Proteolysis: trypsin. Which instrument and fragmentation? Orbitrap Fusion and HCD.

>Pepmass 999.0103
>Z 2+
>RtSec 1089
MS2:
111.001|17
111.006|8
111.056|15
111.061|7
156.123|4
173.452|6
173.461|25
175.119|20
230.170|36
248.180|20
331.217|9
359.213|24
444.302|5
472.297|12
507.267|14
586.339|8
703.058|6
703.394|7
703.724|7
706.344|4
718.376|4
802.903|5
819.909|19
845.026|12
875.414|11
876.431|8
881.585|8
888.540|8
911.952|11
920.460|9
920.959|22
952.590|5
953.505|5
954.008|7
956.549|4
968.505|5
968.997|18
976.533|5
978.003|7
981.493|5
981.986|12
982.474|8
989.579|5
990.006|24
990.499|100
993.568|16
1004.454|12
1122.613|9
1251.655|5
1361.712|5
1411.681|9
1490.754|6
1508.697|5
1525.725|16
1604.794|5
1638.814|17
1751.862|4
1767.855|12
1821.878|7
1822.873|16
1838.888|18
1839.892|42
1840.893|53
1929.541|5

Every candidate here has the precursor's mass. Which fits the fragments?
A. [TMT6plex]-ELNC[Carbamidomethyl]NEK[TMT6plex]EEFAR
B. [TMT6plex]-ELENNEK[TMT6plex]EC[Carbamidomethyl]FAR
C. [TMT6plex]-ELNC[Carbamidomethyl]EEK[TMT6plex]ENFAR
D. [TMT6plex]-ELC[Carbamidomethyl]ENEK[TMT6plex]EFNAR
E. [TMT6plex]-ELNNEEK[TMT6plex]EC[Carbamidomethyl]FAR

C, namely [TMT6plex]-ELNC[Carbamidomethyl]EEK[TMT6plex]ENFAR.

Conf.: 99%
Assigned peaks:
175.119	y1
230.170	whole tag
331.217	a1
359.213	b1
444.302	a2
472.297	b2
507.267	y4
586.339	b3
706.344	y9^2
802.903	b9^2
819.909	y11^2
875.414	b5
876.431	b10^2
911.952	b11^2
976.533	y6-NH3
990.006	precursor-H2O^2
990.499	precursor-NH3^2
993.568	y6
1004.454	b6
1122.613	y7
1251.655	y8
1361.712	b7
1411.681	y9
1490.754	b8
1508.697	y10-NH3
1525.725	y10
1604.794	b9
1638.814	y11
1751.862	b10